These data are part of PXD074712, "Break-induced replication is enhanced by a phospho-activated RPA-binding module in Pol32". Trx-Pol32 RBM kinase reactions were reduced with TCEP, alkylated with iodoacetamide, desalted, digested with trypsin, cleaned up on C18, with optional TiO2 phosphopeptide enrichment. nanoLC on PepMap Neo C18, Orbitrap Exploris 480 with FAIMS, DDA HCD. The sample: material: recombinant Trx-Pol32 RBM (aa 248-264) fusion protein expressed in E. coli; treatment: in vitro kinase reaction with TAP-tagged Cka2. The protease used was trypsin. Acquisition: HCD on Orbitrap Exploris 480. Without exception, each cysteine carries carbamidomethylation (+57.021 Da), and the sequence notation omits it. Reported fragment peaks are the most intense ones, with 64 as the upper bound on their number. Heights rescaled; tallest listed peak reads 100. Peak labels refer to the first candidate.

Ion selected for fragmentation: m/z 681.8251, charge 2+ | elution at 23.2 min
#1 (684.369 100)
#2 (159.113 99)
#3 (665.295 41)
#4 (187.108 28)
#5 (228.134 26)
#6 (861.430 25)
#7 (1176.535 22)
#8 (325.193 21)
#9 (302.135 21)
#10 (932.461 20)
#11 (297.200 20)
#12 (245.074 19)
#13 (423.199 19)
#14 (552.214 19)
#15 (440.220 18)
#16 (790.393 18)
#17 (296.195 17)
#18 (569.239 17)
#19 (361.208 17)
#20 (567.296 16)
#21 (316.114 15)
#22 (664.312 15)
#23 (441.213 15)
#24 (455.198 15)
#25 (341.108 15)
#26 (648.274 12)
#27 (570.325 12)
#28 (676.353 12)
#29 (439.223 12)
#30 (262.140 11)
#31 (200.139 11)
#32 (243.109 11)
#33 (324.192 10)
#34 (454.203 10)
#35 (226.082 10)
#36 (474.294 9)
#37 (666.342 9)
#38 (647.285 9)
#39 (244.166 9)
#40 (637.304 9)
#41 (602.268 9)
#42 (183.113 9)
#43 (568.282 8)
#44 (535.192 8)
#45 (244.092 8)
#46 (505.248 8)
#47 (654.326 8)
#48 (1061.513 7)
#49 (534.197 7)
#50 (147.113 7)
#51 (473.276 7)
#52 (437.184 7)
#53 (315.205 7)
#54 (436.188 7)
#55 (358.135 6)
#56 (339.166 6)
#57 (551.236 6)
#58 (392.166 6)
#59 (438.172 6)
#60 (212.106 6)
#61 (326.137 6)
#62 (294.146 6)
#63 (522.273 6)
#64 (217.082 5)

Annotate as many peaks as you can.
{"a2": 159.113, "b2": 187.108, "y8": 861.430, "y11": 1176.535, "b3": 302.135, "y9": 932.461, "y7": 790.393, "y3": 361.208, "internal DEA": 316.114, "y6": 676.353, "y2": 262.140, "y4": 474.294, "y10": 1061.513, "y1": 147.113}

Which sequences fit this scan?
SVDEAANSDIVDK, probability 99%

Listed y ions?
y1, y2, y3, y4, y6, y7, y8, y9, y10 and y11.

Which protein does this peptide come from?
ATP synthase subunit b (atpF, P0ABA2, Escherichia coli), residues 139 to 151.

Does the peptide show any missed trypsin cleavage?
No, none.

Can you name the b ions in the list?
b2 and b3.